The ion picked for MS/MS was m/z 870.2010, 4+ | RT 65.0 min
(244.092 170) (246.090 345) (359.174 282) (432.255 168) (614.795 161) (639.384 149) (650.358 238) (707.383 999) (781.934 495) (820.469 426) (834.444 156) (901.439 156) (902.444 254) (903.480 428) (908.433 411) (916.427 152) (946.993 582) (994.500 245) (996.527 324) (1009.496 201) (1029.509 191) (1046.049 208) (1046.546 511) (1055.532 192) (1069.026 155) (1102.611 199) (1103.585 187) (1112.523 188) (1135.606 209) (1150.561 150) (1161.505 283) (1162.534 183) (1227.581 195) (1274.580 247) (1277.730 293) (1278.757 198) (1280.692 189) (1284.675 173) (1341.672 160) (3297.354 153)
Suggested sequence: NMITGAAQMDGAILVVSGADGPMPQTKEHILLAK
Chance of being right: 90%
Alternative assignments: n/a
Modifications: none; Theoretical neutral mass: 3476.7830 Da; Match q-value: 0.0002; Stretches of unproven order: N1-M2, T4-M9, D10-A12, G18-D20, G21-M23, P24-K34
Matched peaks: int. DGA 244.092, b(2) 246.090, b(3) 359.174, y(11)++ 639.384, y(14)++ 781.934, y(17)++ 903.480, y(18)++ 946.993, y(19)++ 996.527, y(20)++ 1046.049, y(20)++ M+1 1046.546, y(21)++ 1102.611, b(12) 1161.505, b(13) 1274.580, y(25)++ 1280.692

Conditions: Sample origin: Arabidopsis thaliana. The sample: strain: Col-0; material: seedlings; time: 2 weeks old. Proteins were proteolysed with trypsin. The measurements used Q Exactive as the mass spectrometer and HCD for fragmentation.